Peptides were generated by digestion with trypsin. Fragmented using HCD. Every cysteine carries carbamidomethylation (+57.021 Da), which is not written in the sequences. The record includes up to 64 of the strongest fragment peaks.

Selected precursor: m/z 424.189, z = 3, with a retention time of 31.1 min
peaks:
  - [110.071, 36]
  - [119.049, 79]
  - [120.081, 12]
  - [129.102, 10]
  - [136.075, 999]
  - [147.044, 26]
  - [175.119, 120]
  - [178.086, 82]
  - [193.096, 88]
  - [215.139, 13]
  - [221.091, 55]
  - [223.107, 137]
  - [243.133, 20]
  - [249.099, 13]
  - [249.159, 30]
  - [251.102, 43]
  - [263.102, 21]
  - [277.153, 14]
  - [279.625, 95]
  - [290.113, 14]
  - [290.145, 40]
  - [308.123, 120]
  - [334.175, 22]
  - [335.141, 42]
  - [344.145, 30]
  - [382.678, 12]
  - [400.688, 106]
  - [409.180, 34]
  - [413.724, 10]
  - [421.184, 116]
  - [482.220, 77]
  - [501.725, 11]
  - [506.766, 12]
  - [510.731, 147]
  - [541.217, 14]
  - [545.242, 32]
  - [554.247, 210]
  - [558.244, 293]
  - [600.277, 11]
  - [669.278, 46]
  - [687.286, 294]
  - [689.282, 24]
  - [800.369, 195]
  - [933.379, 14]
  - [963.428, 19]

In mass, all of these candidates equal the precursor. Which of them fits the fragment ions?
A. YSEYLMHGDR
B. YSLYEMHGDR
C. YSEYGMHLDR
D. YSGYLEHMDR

YSGYLEHMDR, choice D. In terms of matched b and y ions, the counts are 5 for A, 5 for B, 5 for C and 15 for D.

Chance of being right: 0.99
Peak labels:
175.119 y1
290.145 y2
421.184 y3
558.244 y4
279.625 y4(2+)
687.286 y5
344.145 y5(2+)
800.369 y6
400.688 y6(2+)
963.428 y7
482.220 y7(2+)
510.731 y8(2+)
554.247 y9(2+)
251.102 b2
308.123 b3
541.217 y4-NH3
669.278 y5-H2O
335.141 y5-H2O(2+)
501.725 y8-H2O(2+)
545.242 y9-H2O(2+)
290.113 b3-H2O
223.107 a2
193.096 int(GY-CO)
215.139 int(LE-CO)
221.091 int(GY)
243.133 int(LE)
249.159 int(YL-CO)
277.153 int(YL)
334.175 int(GYL)
110.071 imm. H
136.075 imm. Y